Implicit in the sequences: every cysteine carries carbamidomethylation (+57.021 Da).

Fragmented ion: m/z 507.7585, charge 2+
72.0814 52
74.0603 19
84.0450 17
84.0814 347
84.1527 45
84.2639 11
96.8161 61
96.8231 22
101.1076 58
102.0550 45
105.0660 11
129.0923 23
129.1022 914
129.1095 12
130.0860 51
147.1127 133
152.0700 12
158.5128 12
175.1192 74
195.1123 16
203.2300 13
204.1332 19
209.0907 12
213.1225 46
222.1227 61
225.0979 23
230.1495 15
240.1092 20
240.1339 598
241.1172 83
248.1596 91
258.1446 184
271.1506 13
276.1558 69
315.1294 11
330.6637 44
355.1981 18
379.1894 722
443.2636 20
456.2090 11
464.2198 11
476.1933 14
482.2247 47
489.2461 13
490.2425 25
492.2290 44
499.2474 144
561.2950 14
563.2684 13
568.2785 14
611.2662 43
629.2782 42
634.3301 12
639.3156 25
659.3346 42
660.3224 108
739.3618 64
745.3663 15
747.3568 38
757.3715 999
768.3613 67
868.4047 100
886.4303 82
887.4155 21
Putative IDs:
#1 KEPPASEEK, high, 99%
Calculated monoisotopic mass: 1013.5029 Da | Mass error: -0.5 ppm | Share of listed intensity explained: 81% | Backbone bonds with an ion: 6 of 8
Peak identities: 757.3715 y7+, 129.1022 y1-H2O+, 379.1894 y7++, 240.1339 b2-H2O+, 84.0814 imm K-NH3, 258.1446 b2+, 499.2474 precursor-NH3++, 147.1127 y1+, 660.3224 y6+, 868.4047 b8+, 241.1172 b2-NH3+, 276.1558 y2+, 739.3618 b7+, 101.1076 a1+, 130.0860 y1-NH3+, 482.2247 internal PPASE, 102.0550 imm E, 492.2290 y4+, 330.6637 y6++, 611.2662 internal PPASEE, 355.1981 b3+, 84.0450 imm E-H2O, 195.1123 internal PP, 230.1495 a2+, 563.2684 y5+

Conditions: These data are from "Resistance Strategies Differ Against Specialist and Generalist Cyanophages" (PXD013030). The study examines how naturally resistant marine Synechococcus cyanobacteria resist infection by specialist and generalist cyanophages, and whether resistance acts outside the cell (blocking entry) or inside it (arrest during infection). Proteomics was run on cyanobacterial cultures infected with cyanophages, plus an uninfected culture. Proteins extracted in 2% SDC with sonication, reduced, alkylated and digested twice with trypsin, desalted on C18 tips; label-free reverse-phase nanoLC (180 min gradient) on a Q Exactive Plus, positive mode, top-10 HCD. Sample details: organism: Synechococcus; treatment: uninfected. Digestion: trypsin. Fragmented by HCD.